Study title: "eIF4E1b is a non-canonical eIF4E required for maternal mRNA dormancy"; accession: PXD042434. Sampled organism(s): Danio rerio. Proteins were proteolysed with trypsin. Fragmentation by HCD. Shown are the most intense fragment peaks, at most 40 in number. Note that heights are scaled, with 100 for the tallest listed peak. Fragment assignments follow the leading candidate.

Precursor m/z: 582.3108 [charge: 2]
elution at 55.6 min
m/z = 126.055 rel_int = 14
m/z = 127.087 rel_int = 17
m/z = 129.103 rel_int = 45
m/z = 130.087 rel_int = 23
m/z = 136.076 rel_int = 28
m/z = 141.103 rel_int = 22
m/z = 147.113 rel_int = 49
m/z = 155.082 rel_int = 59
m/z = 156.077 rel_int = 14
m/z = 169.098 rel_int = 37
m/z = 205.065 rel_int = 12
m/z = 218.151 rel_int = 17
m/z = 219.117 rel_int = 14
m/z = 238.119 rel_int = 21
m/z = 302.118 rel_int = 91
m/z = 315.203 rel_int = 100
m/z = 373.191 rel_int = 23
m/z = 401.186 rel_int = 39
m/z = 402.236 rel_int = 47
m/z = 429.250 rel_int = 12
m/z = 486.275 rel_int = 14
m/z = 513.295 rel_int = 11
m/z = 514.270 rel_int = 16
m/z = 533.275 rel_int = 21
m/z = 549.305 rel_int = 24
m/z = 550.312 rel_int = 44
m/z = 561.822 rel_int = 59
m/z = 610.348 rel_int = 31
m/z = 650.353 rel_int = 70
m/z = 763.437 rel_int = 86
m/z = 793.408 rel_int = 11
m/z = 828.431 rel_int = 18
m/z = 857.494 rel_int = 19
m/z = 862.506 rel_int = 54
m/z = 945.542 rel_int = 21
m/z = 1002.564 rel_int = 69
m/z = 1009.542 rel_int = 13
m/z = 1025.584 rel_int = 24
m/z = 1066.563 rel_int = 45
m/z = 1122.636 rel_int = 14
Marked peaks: a2 at 127.087, y1-H2O at 129.103, y1-NH3 at 130.087, internal-PA-CO at 141.103, y1 at 147.113, b2 at 155.082, internal-PA at 169.098, internal-GM(ox) at 205.065, y2 at 218.151, b3-CH4SO at 238.119, b3 at 302.118, y3 at 315.203, a4 at 373.191, b4 at 401.186, y4 at 402.236, a5 at 486.275, b5 at 514.270, y5 at 549.305, parent-CH4SO^2 at 550.312, y6 at 650.353, y7 at 763.437, y8 at 862.506, y9-CH4SO at 945.542, y10-CH4SO at 1002.564, y9 at 1009.542, y10 at 1066.563
Proposed sequence: PGM(ox)VLTFSPAK
Confidence in the match: 99%
Theoretical neutral mass: 1162.6056 Da; Precursor mass error: +1.2 ppm; Share of listed intensity explained: 78%; Bond coverage: 10 of 10; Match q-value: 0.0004; Source protein: Elongation factor 1-alpha (eef1a1l3, Q7ZWA1); Protein's organism: Danio rerio; Measured neutral mass: 1162.607 Da; Order not shown by the fragments: none